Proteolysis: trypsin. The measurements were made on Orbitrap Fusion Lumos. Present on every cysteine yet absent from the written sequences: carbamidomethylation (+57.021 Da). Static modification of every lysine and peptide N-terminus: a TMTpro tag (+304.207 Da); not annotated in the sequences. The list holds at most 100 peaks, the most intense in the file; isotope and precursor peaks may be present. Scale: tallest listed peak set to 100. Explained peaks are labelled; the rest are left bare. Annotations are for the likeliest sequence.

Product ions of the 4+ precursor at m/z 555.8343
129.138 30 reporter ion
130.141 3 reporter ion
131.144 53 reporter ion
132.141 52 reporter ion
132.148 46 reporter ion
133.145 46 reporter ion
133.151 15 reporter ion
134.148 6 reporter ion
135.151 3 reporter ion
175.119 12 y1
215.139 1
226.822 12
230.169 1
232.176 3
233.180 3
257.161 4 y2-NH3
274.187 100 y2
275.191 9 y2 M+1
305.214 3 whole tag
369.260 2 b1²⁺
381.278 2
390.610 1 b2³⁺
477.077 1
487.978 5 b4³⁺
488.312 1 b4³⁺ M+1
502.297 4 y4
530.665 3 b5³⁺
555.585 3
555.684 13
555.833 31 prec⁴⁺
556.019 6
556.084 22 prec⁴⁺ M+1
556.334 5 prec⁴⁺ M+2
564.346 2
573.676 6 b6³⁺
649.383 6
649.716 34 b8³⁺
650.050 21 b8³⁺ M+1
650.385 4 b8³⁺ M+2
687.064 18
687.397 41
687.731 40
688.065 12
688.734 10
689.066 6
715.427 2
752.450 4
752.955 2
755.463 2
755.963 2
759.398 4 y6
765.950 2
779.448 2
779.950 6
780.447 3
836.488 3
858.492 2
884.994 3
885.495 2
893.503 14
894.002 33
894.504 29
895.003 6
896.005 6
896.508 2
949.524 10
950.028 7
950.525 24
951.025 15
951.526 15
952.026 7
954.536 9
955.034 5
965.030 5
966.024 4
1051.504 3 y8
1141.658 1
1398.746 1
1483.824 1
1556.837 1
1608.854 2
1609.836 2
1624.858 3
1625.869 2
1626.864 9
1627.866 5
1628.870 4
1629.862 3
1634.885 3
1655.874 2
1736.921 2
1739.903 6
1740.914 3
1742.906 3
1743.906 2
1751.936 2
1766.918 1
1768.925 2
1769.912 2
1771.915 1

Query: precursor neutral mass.
2219.308 Da, the result of (m/z minus 1.00728) times 4.

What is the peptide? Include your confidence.
KKYEQEIDVR, 0.99